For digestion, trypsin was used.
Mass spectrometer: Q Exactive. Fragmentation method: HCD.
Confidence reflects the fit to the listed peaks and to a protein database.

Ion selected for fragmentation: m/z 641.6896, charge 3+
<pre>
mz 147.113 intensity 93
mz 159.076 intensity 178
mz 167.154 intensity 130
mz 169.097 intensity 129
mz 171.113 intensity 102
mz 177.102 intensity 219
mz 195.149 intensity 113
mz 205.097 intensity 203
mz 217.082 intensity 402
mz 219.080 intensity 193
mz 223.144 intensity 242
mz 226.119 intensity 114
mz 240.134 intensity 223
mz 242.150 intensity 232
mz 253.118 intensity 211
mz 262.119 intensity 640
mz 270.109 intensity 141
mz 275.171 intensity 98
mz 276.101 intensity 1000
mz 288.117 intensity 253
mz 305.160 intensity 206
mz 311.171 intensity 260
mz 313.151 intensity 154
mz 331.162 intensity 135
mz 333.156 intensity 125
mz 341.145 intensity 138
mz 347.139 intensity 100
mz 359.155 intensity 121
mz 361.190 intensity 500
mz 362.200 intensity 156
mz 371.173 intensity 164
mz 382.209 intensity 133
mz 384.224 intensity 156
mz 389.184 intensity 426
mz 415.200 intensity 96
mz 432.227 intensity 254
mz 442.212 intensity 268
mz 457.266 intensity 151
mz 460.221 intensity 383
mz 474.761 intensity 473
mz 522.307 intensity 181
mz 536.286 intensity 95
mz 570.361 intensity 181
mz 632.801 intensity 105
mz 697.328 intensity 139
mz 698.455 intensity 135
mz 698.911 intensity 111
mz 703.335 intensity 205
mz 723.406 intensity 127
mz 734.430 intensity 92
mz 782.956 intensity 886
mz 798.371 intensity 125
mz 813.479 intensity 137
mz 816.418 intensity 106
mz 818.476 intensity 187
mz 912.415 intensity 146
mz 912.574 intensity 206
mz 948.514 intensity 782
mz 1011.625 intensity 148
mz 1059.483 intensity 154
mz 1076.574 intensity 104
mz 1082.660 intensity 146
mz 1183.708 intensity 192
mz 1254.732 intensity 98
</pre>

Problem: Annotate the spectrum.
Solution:
mz,ion
147.113,y1+
275.171,y2+
570.361,y5+
698.455,y6+
813.479,y7+
1011.625,y9+
1082.660,y10+
1183.708,y11+
1254.732,y12+
698.911,y14++
734.430,y15++
782.956,y16++
818.476,y17++
217.082,b2+
288.117,b3+
359.155,b4+
270.109,b3-H2O+
341.145,b4-H2O+
331.162,a4+
240.134,internal AAP
311.171,internal AAPA
382.209,internal PAAAA

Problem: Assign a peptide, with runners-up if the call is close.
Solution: TN[Deamidated]AAPAAAATAVVDKPVVQK (prob. 98%)